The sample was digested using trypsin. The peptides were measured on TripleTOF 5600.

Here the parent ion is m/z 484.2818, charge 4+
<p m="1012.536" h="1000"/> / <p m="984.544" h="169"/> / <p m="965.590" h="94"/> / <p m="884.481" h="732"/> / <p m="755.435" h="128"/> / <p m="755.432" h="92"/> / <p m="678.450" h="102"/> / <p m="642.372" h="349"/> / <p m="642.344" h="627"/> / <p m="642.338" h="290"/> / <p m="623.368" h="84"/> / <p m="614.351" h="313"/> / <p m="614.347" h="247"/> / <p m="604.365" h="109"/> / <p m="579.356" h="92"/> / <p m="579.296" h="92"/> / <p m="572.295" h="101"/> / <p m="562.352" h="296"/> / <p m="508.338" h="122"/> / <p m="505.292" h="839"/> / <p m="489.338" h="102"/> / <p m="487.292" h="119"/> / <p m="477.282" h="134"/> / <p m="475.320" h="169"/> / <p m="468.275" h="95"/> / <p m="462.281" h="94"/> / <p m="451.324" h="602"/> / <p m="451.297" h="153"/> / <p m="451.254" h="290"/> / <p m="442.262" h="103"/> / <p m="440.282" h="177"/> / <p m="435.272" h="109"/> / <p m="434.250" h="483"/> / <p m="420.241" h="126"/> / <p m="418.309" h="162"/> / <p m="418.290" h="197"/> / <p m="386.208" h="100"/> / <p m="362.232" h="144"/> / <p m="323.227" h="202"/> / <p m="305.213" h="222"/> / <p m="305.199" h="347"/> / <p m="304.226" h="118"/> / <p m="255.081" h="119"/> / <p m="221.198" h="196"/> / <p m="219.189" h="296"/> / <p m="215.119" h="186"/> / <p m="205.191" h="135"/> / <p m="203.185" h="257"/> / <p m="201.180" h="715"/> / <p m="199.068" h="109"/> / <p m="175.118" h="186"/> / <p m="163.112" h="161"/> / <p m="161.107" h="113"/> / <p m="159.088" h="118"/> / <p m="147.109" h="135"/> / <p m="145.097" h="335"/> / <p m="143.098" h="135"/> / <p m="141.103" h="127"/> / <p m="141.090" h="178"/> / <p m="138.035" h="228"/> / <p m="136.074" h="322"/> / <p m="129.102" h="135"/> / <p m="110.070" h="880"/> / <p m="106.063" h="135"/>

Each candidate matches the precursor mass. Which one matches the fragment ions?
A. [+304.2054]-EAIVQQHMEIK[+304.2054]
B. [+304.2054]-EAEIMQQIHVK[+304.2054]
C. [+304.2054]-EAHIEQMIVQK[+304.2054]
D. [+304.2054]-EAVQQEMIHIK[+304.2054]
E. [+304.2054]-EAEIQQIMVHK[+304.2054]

Answer: C ([+304.2054]-EAHIEQMIVQK[+304.2054]).

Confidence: very high, 99%
Ions assigned:
ion	m/z
b6	1012.54
imm H	110.07
b2	505.29
b5	884.48
b3	642.34
y1	451.32
b1	434.25
a3	614.35
y2-NH3	562.35
whole tag	305.21
a6	984.54
y9^3	477.28
b4	755.44
y3	678.45
b7^2	572.30